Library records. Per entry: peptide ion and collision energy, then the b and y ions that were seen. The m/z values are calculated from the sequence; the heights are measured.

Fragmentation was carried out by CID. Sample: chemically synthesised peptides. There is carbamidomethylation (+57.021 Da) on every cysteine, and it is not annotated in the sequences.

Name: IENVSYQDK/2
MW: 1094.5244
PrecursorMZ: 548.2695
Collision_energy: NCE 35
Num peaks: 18
243.1339 30 b_2
262.1397 9 y_2
277.1345 1 y_4++
320.6505 1 y_5++
357.1768 18 b_3
370.1847 1 y_6++
390.1983 17 y_3
427.2061 3 y_7++
456.2453 23 b_4
543.2773 2 b_5
553.2617 7 y_4
640.2937 70 y_5
706.3406 10 b_6
739.3621 21 y_6
834.3992 5 b_7
853.4050 100 y_7
949.4261 6 b_8
982.4476 13 y_8

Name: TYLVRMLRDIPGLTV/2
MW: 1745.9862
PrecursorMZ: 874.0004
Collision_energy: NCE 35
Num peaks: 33
265.1183 2 b_2
332.2180 1 y_3
378.2024 3 b_3
389.2395 1 y_4
439.2519 1 b_7++
477.2708 1 b_4
486.2922 30 y_5
492.2979 1 y_9++
517.3024 8 b_8++
574.8159 100 b_9++
599.3763 72 y_6
631.3579 13 b_10++
633.3719 10 b_5
679.8843 3 b_11++
685.4028 3 y_12++
708.3950 10 b_12++
714.4033 1 y_7
741.9449 7 y_13++
764.4124 11 b_6
764.9371 11 b_13++
815.4609 32 b_14++
823.4766 3 y_14++
877.4964 2 b_7
983.5884 7 y_9
1033.5975 7 b_8
1114.6289 12 y_10
1148.6245 69 b_9
1261.7085 7 b_10
1270.7300 2 y_11
1358.7614 1 b_11
1369.7985 1 y_12
1415.7827 1 b_12
1629.9146 1 b_14

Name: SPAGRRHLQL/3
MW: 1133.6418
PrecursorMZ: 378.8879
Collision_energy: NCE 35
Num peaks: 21
132.1019 7 y_1
185.0921 10 b_2
256.1292 2 b_3
260.1605 2 y_2
313.1506 1 b_4
313.1801 1 b_6++
333.7059 1 y_5++
373.2445 21 y_3
381.7095 1 b_7++
411.7565 1 y_6++
438.2516 13 b_8++
440.2672 13 y_7++
469.2518 1 b_5
475.7858 100 y_8++
502.2809 83 b_9++
510.3035 2 y_4
524.3121 37 y_9++
625.3528 1 b_6
666.4045 1 y_5
762.4118 1 b_7
875.4958 1 b_8

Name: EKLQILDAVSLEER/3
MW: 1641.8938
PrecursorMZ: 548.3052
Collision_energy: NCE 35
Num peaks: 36
175.1190 4 y_1
186.1181 1 b_3++
250.1474 1 b_4++
258.1448 2 b_2
273.6477 2 y_4++
304.1616 21 y_2
306.6894 1 b_5++
317.1638 21 y_5++
363.2314 6 b_6++
366.6980 11 y_6++
371.2289 1 b_3
402.2165 5 y_7++
420.7449 3 b_7++
433.2041 44 y_3
456.2635 17 b_8++
459.7300 5 y_8++
499.2875 2 b_4
505.7977 72 b_9++
516.2720 5 y_9++
546.2882 1 y_4
572.8140 4 y_10++
605.8557 20 b_11++
612.3715 6 b_5
633.3203 100 y_5
670.3770 10 b_12++
693.3854 3 y_12++
725.4556 4 b_6
732.3887 15 y_6
734.8983 6 b_13++
803.4258 4 y_7
840.4825 3 b_7
911.5197 11 b_8
918.4527 12 y_8
1010.5881 5 b_9
1031.5367 1 y_9
1097.6201 1 b_10

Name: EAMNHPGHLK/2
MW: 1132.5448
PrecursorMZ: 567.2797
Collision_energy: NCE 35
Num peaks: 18
201.0870 7 b_2
260.1969 6 y_2
332.1275 4 b_3
397.2558 14 y_3
401.7196 5 y_7++
446.1704 3 b_4
454.2773 3 y_4
467.2398 35 y_8++
494.2269 30 b_9++
502.7584 39 y_9++
551.3300 100 y_5
583.2293 18 b_5
688.3889 19 y_6
802.4318 11 y_7
874.3624 8 b_8
933.4724 4 y_8
987.4465 26 b_9
1004.5095 2 y_9

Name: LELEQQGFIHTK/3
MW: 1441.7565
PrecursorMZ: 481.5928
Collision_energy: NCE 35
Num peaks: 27
147.1128 1 y_1
193.1133 1 y_3++
243.1339 14 b_2
248.1605 1 y_2
249.6554 1 y_4++
323.1896 1 y_5++
351.7003 1 y_6++
356.2180 2 b_3
385.2194 1 y_3
415.7296 1 y_7++
485.2606 1 b_4
498.3035 2 y_4
544.2802 4 y_9++
598.3090 1 b_10++
600.8222 100 y_10++
613.3192 1 b_5
645.3719 1 y_5
648.8328 1 b_11++
665.3435 14 y_11++
702.3933 4 y_6
741.3777 1 b_6
798.3992 1 b_7
830.4519 1 y_7
945.4677 1 b_8
958.5105 1 y_8
1058.5516 1 b_9
1087.5531 1 y_9

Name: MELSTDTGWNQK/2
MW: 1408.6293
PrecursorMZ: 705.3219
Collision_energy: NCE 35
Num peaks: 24
261.0904 10 b_2
275.1714 2 y_2
367.1850 1 y_6++
374.1744 7 b_3
389.2143 10 y_3
461.2065 5 b_4
475.2223 3 y_8++
562.2542 4 b_5
575.2804 17 y_10++
575.2936 17 y_4
632.3151 15 y_5
639.8017 5 y_11++
677.2811 100 b_6
733.3628 17 y_6
778.3287 4 b_7
835.3502 3 b_8
848.3897 15 y_7
949.4374 16 y_8
1021.4295 8 b_9
1036.4694 26 y_9
1135.4724 4 b_10
1149.5535 15 y_10
1263.5310 7 b_11
1278.5961 1 y_11

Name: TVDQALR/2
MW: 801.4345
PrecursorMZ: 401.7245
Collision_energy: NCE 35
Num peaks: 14
175.1190 6 y_1
201.1234 32 b_2
244.1530 1 y_4++
288.2030 4 y_2
301.6665 2 y_5++
316.1503 4 b_3
351.2007 1 y_6++
359.2401 4 y_3
444.2089 2 b_4
487.2987 5 y_4
515.2460 1 b_5
602.3256 100 y_5
628.3301 2 b_6
701.3940 1 y_6